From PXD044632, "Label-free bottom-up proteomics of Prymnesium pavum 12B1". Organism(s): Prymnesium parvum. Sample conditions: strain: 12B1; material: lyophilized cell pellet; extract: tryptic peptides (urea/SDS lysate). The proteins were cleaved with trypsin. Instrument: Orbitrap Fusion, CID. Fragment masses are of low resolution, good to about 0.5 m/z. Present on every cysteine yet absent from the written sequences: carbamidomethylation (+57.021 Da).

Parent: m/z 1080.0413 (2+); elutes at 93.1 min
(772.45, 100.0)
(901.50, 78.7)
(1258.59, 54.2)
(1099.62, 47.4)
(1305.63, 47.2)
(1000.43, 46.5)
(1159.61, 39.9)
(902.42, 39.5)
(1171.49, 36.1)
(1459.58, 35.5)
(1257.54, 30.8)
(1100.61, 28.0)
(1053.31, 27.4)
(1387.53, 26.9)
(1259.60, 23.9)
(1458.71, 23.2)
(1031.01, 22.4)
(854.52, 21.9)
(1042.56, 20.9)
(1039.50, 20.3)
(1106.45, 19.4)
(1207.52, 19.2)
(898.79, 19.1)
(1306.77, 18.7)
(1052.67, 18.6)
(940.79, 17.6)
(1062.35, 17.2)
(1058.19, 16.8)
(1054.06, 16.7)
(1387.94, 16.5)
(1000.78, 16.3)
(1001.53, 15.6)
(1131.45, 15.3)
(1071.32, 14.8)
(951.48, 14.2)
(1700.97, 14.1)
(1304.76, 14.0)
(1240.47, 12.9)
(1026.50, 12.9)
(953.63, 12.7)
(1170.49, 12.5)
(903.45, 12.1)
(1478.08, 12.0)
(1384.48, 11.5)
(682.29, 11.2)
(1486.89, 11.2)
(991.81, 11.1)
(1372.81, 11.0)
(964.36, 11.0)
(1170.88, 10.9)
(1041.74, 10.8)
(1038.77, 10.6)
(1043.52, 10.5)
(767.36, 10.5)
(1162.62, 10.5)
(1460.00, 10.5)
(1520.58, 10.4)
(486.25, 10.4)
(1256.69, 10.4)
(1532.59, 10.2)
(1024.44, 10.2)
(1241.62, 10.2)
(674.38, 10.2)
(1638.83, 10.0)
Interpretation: SSTIDVAEVSAVVEPAAEQTR - good
Molecular formula: C90H151N25O36
Error: -3.4 ppm
Bonds covered: 7 of 20
Peak annotations:
(772.45, 100.0) [y7]
(901.50, 78.7) [y8]
(1258.59, 54.2) [b13]
(1099.62, 47.4) [y10]
(1305.63, 47.2) [unassigned]
(1000.43, 46.5) [y9]
(1159.61, 39.9) [b12]
(902.42, 39.5) [unassigned]
(1171.49, 36.1) [unassigned]
(1459.58, 35.5) [unassigned]
(1257.54, 30.8) [y12]
(1100.61, 28.0) [y10 M+1]
(1053.31, 27.4) [unassigned]
(1387.53, 26.9) [b14]
(1259.60, 23.9) [b13 M+1]
(1458.71, 23.2) [unassigned]
(1031.01, 22.4) [unassigned]
(854.52, 21.9) [unassigned]
(1042.56, 20.9) [b11-H2O]
(1039.50, 20.3) [unassigned]
(1106.45, 19.4) [unassigned]
(1207.52, 19.2) [unassigned]
(898.79, 19.1) [unassigned]
(1306.77, 18.7) [unassigned]
(1052.67, 18.6) [unassigned]
(940.79, 17.6) [unassigned]
(1062.35, 17.2) [unassigned]
(1058.19, 16.8) [unassigned]
(1054.06, 16.7) [unassigned]
(1387.94, 16.5) [unassigned]
(1000.78, 16.3) [unassigned]
(1001.53, 15.6) [unassigned]
(1131.45, 15.3) [unassigned]
(1071.32, 14.8) [p-H2O++]
(951.48, 14.2) [unassigned]
(1700.97, 14.1) [unassigned]
(1304.76, 14.0) [unassigned]
(1240.47, 12.9) [b13-H2O or y12-NH3]
(1026.50, 12.9) [unassigned]
(953.63, 12.7) [unassigned]
(1170.49, 12.5) [y11]
(903.45, 12.1) [unassigned]
(1478.08, 12.0) [unassigned]
(1384.48, 11.5) [unassigned]
(682.29, 11.2) [unassigned]
(1486.89, 11.2) [unassigned]
(991.81, 11.1) [unassigned]
(1372.81, 11.0) [unassigned]
(964.36, 11.0) [unassigned]
(1170.88, 10.9) [unassigned]
(1041.74, 10.8) [unassigned]
(1038.77, 10.6) [unassigned]
(1043.52, 10.5) [b11-H2O M+1]
(767.36, 10.5) [unassigned]
(1162.62, 10.5) [unassigned]
(1460.00, 10.5) [unassigned]
(1520.58, 10.4) [unassigned]
(486.25, 10.4) [b5-H2O]
(1256.69, 10.4) [unassigned]
(1532.59, 10.2) [unassigned]
(1024.44, 10.2) [unassigned]
(1241.62, 10.2) [unassigned]
(674.38, 10.2) [b7]
(1638.83, 10.0) [y16-NH3]